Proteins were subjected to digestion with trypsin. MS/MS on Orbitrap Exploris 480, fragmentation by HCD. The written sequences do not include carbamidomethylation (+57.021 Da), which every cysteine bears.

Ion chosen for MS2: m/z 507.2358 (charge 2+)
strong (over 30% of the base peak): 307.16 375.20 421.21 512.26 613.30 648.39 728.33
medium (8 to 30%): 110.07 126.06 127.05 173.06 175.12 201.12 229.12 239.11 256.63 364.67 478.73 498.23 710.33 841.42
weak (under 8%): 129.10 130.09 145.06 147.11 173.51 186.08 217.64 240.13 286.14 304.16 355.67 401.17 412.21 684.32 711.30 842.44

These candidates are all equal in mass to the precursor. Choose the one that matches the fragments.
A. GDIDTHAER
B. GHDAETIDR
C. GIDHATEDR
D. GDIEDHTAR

Select A (GDIDTHAER).

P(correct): 0.99
Fragment matches:
175.12  y(1)
304.16  y(2)
375.20  y(3)
512.26  y(4)
256.63  y(4) 2+
613.30  y(5)
307.16  y(5) 2+
728.33  y(6)
364.67  y(6) 2+
841.42  y(7)
421.21  y(7) 2+
478.73  y(8) 2+
173.06  b(2)
286.14  b(3)
401.17  b(4)
710.33  y(6)-H2O
711.30  y(6)-NH3
412.21  y(7)-H2O 2+
145.06  a(2)
498.23  precursor-H2O 2+
201.12  internal DI-CO
229.12  internal DI
239.11  internal TH
110.07  immonium H